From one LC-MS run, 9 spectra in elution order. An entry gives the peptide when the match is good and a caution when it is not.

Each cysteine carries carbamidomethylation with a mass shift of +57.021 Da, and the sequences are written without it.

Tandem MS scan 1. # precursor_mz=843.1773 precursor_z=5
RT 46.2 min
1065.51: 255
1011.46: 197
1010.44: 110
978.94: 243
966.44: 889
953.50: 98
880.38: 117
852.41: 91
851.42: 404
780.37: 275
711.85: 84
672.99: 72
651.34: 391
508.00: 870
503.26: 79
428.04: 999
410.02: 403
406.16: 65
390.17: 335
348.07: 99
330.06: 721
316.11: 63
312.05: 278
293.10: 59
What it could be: {"LM[Oxidation]EIAQQQHAQQQAGSADAQAS[Phospho]NAKDDDVVDAEFEEVK with an M+1 precursor": 0.30, "LM[Oxidation]EIAQQQHAQQQAGS[Phospho]ADAQASNAKDDDVVDAEFEEVK with an M+1 precursor": 0.25}
Too few site-determining ions to place the modification firmly.
Peak annotations under the best match: internal-DAE at 316.11, b3 at 390.17, internal-EFE at 406.16, b4 at 503.26, y5 at 651.34, b12++ at 711.85, y6 at 780.37, y7 at 851.42, y8 at 966.44, y9 at 1065.51

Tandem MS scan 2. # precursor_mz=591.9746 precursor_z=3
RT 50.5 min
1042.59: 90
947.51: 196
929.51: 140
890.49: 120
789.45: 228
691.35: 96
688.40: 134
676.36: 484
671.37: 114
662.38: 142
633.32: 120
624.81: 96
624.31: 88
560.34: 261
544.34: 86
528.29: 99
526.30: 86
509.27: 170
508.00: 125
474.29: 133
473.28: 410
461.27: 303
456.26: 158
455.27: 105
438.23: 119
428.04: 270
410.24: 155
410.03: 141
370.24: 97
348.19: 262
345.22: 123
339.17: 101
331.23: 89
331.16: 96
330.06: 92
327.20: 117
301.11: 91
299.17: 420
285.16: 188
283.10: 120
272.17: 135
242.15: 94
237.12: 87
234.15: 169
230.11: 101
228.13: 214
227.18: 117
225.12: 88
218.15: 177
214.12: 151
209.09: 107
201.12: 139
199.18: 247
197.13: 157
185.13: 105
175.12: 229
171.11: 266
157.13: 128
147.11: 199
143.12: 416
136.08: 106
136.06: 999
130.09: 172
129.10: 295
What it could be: {"N[Deamidated]GQQLDLNTLGNSSLAK": 0.85}
Peak annotations: y1-H2O at 129.10, y1-NH3 at 130.09, y1 at 147.11, y2-NH3 at 201.12, y2 at 218.15, b3-H2O at 283.10, b3 at 301.11, y3 at 331.23, y7 at 676.36, y8 at 789.45, y9 at 890.49

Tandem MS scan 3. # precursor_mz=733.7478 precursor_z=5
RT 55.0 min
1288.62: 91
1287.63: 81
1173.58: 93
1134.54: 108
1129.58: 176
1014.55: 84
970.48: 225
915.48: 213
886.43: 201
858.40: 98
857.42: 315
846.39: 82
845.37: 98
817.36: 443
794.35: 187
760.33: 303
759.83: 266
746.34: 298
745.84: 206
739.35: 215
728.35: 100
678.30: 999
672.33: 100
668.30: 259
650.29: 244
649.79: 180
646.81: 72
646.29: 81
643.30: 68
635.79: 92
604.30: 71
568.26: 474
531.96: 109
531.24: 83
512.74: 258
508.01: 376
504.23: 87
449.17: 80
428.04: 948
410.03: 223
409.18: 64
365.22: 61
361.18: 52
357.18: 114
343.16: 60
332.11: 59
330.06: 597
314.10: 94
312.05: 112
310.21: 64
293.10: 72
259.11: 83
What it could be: {"HM[Oxidation]VFHPNQQYGYCVNELNSSIDVWELKDPK with an M+1 precursor": 0.85}
Peak annotations: internal-VNE at 343.16, internal-NEL at 357.18, b8++ at 504.23, b4 at 531.24, b9++ at 568.26, b5-CH4SO at 604.30, b10++ at 649.79, b5-H2O at 650.29, b5 at 668.30, b11++ at 678.30, b12++ at 759.83, b12++ isotope at 760.33, y22+++ at 886.43, y7 at 915.48, y8 at 1014.55, y9 at 1129.58

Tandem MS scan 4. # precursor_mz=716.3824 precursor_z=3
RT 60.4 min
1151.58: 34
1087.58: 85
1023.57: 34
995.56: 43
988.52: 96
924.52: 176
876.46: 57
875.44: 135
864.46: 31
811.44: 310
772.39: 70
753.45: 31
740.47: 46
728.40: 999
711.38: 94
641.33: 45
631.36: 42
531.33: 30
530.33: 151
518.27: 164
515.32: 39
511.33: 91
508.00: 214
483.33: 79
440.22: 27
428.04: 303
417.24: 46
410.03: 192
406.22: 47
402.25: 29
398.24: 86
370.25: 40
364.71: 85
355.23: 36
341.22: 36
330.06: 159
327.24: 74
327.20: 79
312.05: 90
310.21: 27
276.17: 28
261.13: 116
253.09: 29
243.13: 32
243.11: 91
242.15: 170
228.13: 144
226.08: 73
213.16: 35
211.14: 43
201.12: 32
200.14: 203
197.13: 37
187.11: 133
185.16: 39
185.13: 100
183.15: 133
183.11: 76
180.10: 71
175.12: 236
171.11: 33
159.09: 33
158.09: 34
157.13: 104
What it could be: {"LAGIGVIENQYLM[Oxidation]PLNQTR with an M+1 precursor": 0.98}
Peak annotations: a2 at 157.13, y1-NH3 at 158.09, y1 at 175.12, b2 at 185.13, internal-GIG at 228.13, b3 at 242.15, y2 at 276.17, internal-GIGV at 327.20, a4 at 327.24, b4 at 355.23, y6++ at 364.71, a6 at 483.33, b6 at 511.33, y4 at 518.27, y5 at 631.36, y6-NH3 at 711.38, y6 at 728.40, b8 at 753.45, y7-CH4SO at 811.44, y7 at 875.44, y8-CH4SO at 924.52, y8 at 988.52, b10 at 995.56, y9-CH4SO at 1087.58, y9 at 1151.58

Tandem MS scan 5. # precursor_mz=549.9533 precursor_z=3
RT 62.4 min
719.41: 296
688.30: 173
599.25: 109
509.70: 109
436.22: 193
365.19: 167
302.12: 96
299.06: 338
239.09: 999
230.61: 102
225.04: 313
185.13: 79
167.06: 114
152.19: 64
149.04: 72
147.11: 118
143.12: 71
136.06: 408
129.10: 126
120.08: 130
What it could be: {"PGM[Oxidation]SVEAIQGIIASMK": 0.85}
Peak annotations: y1-H2O at 129.10, y1 at 147.11, b3 at 302.12, y3 at 365.19, y4 at 436.22, b6-H2O at 599.25, b7 at 688.30, y7 at 719.41

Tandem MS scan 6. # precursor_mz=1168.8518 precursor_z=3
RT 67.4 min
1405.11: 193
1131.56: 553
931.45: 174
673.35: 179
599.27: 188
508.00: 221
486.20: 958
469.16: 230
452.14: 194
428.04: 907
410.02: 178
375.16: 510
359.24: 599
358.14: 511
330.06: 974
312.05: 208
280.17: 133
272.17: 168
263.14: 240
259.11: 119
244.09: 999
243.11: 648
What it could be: {"DQNQIPELNVYQCGTY[Phospho]TMHSLEEAQDIAR with an M+1 precursor": 0.40, "DQNQIPELNVY[Phospho]QCGTYTMHSLEEAQDIAR with an M+1 precursor": 0.30, "DQNQIPELNVYQCGTYT[Phospho]MHSLEEAQDIAR with an M+1 precursor": 0.10, "DQNQIPELNVYQCGT[Phospho]YTMHSLEEAQDIAR with an M+1 precursor": 0.05}
Too few site-determining ions to place the modification firmly.
Peak annotations under the best match: internal-QN at 243.11, b2 at 244.09, internal-VY at 263.14, b3 at 358.14, y3 at 359.24, b4-NH3 at 469.16, b4 at 486.20, b5 at 599.27, y6 at 673.35, y8 at 931.45, y10 at 1131.56

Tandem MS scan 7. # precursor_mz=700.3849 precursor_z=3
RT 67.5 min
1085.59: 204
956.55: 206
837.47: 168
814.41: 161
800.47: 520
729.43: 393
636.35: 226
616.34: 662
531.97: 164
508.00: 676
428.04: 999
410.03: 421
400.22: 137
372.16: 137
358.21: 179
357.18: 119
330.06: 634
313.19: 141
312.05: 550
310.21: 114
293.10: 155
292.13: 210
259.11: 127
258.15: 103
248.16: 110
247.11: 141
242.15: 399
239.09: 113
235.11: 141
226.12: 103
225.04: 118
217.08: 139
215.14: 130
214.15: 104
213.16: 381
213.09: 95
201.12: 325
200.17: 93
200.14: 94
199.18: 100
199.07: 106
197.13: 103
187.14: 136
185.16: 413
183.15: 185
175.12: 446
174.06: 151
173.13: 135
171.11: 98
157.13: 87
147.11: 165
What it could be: {"QLIQAALQM[Oxidation]EGVALGAALER with an M+1 precursor": 0.90}
Peak annotations: y1 at 175.12, a2 at 214.15, b2 at 242.15, internal-IQA at 313.19, internal-EGVA at 357.18, y3-NH3 at 400.22, y6 at 616.34, y7 at 729.43, y8 at 800.47, y10 at 956.55, y11 at 1085.59

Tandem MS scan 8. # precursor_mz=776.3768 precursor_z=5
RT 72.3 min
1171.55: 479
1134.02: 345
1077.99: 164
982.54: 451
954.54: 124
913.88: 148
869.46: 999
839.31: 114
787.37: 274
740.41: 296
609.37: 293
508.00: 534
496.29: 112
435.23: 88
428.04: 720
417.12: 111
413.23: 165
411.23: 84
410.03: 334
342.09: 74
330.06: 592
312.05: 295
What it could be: {"RLPELMELVGEDDILILTADHGCDPTWTGTDHTR with an M+1 precursor": 0.90}
Peak annotations: y3 at 413.23, internal-GEDD at 417.12, b7++ at 435.23, b4 at 496.29, b5 at 609.37, b6 at 740.41, y7 at 787.37, b7 at 869.46, y16++ at 913.88, a8 at 954.54, b8 at 982.54, y20++ at 1134.02, y10 at 1171.55

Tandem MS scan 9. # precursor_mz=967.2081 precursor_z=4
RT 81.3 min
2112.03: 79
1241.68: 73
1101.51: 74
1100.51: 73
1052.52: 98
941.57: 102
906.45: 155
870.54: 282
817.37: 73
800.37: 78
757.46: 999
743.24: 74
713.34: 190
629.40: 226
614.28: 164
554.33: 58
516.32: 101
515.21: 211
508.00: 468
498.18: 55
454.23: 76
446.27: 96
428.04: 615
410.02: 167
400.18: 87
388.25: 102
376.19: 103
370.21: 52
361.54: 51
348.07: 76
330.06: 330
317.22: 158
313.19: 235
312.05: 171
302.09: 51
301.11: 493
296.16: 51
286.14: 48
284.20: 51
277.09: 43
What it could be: {"NDAVDVVSNWMTSGEDIQAIASNNDEM[Oxidation]AIGALQALGK with an M+2 precursor": 0.50, "NDAVDVVSNWM[Oxidation]TSGEDIQAIASNNDEMAIGALQALGK with an M+2 precursor": 0.25}
Too few site-determining ions to place the modification firmly.
Peak annotations under the best match: internal-DAV at 286.14, b3 at 301.11, internal-IQA at 313.19, y3 at 317.22, internal-GALQ at 370.21, y4 at 388.25, b4 at 400.18, b5-NH3 at 498.18, b5 at 515.21, y5 at 516.32, b6 at 614.28, y6 at 629.40, b7 at 713.34, y8 at 757.46, b8 at 800.37, y9 at 870.54, y10 at 941.57, b10 at 1100.51, b10 isotope at 1101.51

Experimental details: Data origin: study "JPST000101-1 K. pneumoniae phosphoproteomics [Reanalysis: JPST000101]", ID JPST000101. Sampled organism(s): Klebsiella pneumoniae. The sample: extract: phosphopeptide enrichment. The digest was prepared with trypsin. Instrument: TripleTOF 5600.